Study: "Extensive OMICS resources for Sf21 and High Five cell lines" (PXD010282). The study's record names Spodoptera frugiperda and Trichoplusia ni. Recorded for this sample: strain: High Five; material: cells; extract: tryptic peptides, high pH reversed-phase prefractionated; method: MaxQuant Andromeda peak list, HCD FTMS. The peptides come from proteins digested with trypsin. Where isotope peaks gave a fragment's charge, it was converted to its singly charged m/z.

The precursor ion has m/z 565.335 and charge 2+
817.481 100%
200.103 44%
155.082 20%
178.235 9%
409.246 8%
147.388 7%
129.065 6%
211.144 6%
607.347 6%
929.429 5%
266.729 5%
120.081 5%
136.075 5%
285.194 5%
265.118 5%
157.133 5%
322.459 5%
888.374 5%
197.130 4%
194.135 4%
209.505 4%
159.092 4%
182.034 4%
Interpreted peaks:
607.35 y5
817.48 y7 +PL
409.25 y7²⁺
129.07 b2 +GA
200.10 b3 +A
211.14 internal IP
120.08 Imm-F
Top candidate: GAAIPLALFEK [90%]
Modified residues: none
Formula: C54H88N12O14
Theoretical neutral mass: 1128.6543 Da
Matched intensity: 65%
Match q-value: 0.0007
Protein: [histone H3]-trimethyl-L-lysine(4) demethylase (LOC113495873, A0A7E5VQQ5)
Measured neutral mass: 1128.655 Da